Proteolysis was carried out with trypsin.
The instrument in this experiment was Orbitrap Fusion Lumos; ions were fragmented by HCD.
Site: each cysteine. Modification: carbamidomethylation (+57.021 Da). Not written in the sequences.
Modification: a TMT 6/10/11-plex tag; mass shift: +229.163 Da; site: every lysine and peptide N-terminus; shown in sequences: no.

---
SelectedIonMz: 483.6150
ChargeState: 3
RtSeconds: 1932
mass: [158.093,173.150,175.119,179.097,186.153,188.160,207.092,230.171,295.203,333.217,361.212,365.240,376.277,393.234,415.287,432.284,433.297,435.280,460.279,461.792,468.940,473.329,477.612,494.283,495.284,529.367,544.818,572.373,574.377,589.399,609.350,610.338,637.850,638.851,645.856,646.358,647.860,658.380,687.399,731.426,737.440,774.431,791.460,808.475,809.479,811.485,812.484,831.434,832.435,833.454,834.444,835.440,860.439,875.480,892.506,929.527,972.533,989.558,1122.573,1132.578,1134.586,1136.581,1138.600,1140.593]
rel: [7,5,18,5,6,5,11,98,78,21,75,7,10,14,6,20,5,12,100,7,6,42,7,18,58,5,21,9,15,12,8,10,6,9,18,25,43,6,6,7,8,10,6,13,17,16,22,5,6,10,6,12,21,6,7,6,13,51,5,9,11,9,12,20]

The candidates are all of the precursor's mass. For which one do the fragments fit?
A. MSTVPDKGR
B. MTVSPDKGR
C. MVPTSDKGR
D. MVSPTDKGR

Selected: C, MVPTSDKGR. Compare the matched b and y ions: 7 for A, 7 for B, 13 for C and 10 for D.

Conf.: very high, 99%
Annotated peaks: 158.09 y1-NH3 | 175.12 y1 | 230.17 intact tag | 295.20 y3²⁺ | 333.22 a1 | 361.21 b1 | 415.29 int(KG) | 432.28 a2 | 460.28 b2 | 477.61 p-H2O³⁺ | 495.28 y7²⁺ | 544.82 y8²⁺ | 572.37 y3-NH3 | 589.40 y3 | 609.35 b7²⁺ | 658.38 b4 | 687.40 y4-NH3 | 774.43 y5-NH3 | 791.46 y5 | 860.44 b6 | 875.48 y6-NH3 | 892.51 y6 | 972.53 y7-NH3 | 989.56 y7